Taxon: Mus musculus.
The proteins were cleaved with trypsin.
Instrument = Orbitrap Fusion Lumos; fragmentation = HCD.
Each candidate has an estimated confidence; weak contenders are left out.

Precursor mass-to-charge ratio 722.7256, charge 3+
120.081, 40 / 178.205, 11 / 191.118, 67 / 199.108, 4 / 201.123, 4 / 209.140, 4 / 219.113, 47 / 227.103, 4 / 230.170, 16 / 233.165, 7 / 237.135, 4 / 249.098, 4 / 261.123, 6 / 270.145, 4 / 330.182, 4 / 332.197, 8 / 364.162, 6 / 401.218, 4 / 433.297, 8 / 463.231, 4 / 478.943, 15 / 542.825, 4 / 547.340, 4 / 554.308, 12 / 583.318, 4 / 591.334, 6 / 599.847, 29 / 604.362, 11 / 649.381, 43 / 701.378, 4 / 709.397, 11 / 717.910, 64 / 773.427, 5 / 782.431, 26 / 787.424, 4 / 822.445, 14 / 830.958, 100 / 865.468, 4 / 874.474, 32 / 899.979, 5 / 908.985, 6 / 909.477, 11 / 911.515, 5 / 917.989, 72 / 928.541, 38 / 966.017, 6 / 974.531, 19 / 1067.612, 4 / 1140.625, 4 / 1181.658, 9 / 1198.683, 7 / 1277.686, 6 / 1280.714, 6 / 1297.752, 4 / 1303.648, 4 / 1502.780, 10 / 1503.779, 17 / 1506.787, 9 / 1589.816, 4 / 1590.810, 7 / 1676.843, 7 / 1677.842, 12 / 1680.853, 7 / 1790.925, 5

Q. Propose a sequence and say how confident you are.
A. AFLSSPEHVNRPINGNGK(+229.16) (prob. 0.99)

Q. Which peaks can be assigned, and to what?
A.
433.30  y2
547.34  y3
604.36  y4
928.54  y7
542.83  y8++
1198.68  y9
599.85  y9++
1297.75  y10
649.38  y10++
717.91  y11++
782.43  y12++
830.96  y13++
874.47  y14++
917.99  y15++
974.53  y16++
219.11  b2
332.20  b3
701.38  y5-NH3
911.52  y7-NH3
1067.61  y8-NH3
1181.66  y9-NH3
591.33  y9-NH3++
709.40  y11-NH3++
773.43  y12-H2O++
822.45  y13-NH3++
865.47  y14-H2O++
908.99  y15-H2O++
909.48  y15-NH3++
966.02  y16-NH3++
401.22  b4-H2O
191.12  a2
199.11  PE-CO internal
201.12  LS internal
209.14  HV-CO internal
227.10  PE internal
237.14  HV internal
364.16  PEH internal
463.23  PEHV internal
120.08  immonium F
230.17  whole tag

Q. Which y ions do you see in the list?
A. y2, y3, y4, y7, y8, y9, y10, y11, y12, y13, y14, y15 and y16.

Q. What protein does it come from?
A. Glutathione S-transferase P 2 (Gstp2, P46425), residues 192 to 209; number of other genes with the same peptide: 1.

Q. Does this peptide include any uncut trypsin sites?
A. Zero missed sites.

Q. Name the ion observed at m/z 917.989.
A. mz=917.989; ion=y15++; description=the last 15 residues (SSPEHVNRPINGNGK), charge 2+